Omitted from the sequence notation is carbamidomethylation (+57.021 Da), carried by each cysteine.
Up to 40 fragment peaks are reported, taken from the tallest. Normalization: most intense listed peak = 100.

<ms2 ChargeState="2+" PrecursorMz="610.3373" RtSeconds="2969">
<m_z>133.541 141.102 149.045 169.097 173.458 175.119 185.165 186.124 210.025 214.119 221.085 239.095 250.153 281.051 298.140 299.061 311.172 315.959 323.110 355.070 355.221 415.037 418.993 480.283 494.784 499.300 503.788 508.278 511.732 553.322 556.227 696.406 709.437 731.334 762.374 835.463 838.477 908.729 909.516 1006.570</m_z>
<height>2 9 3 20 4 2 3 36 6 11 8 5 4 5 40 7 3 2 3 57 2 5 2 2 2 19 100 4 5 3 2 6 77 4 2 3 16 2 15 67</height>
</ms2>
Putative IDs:
- NVPAEPIPLNR - 90%
Elemental formula: C54H90N16O16
Bonds covered: 7 of 10
Measured neutral mass: 1218.660 Da
Order not fixed by the main ion series: P6-I7, P8-N10
Annotated peaks: 175.119 y1, 499.300 y4, 709.437 y6, 355.221 y6++, 838.477 y7, 909.516 y8, 1006.570 y9, 503.788 y9++, 553.322 y10++, 214.119 b2, 311.172 b3, 494.784 y9-H2O++, 186.124 a2, 141.102 int PA-CO, 169.097 int PA, 298.140 int PAE, 508.278 int PAEPI

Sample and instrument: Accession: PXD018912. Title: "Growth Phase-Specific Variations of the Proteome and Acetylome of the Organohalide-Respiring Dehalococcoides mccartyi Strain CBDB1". In terms of species, the sample is from Dehalococcoides mccartyi CBDB1. Recorded for this sample: strain: CBDB1; material: cells; medium: carbonate-buffered synthetic medium with acetate, hydrogen and 1,2,3-trichlorobenzene. Cleavage enzyme: trypsin.